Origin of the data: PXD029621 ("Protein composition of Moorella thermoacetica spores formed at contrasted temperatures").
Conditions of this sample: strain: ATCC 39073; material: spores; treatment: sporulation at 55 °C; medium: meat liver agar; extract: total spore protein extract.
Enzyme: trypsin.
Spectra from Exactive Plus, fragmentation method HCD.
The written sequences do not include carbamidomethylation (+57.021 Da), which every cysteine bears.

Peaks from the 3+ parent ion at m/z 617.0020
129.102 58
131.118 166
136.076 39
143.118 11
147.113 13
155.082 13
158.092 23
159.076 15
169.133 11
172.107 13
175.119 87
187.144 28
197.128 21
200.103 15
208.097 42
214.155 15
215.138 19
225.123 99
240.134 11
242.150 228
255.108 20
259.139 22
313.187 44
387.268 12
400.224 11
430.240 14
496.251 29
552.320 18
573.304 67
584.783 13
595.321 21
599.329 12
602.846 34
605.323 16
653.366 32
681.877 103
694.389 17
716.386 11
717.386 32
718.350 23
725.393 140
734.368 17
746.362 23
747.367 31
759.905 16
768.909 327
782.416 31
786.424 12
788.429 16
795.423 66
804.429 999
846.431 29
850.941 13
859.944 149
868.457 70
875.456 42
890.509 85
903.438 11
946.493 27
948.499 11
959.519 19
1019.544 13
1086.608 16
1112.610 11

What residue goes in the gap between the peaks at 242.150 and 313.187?
The spacing comes out at 71.037. That corresponds to alanine (A), residue mass 71.037.

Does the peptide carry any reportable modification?
Modifications to report: none.

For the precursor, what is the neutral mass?
1847.984 Da, calculated as (m/z − 1.00728) × 3.

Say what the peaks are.
175.119 y1
496.251 y4
595.321 y5
694.389 y6
890.509 y8
552.320 y10²⁺
602.846 y11²⁺
653.366 y12²⁺
681.877 y13²⁺
725.393 y14²⁺
768.909 y15²⁺
804.429 y16²⁺
868.457 y17²⁺
242.150 b2
313.187 b3
746.362 b8
158.092 y1-NH3
259.139 y2-NH3
1086.608 y10-NH3
716.386 y14-H2O²⁺
759.905 y15-H2O²⁺
795.423 y16-H2O²⁺
859.944 y17-NH3²⁺
225.123 b2-NH3
214.155 a2
159.076 int. AS
169.133 int. PV-CO
172.107 int. QA-CO
197.128 int. PV
200.103 int. QA
136.076 immonium Y

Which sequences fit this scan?
1. LQASSGTTGRPVVVGYTR (confidence 99%)

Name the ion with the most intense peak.
The ion y16²⁺ gives the peak at m/z 804.429; it corresponds to the last 16 residues (ASSGTTGRPVVVGYTR), charge 2+.

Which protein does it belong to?
Phenylacetate-coenzyme A ligase (Moth_2278, Q2RG74), residues 87 to 104 (other genes whose proteins hold it: 1).

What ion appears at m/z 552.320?
The peak at m/z 552.320 is y10²⁺: the last 10 residues (GRPVVVGYTR), charge 2+.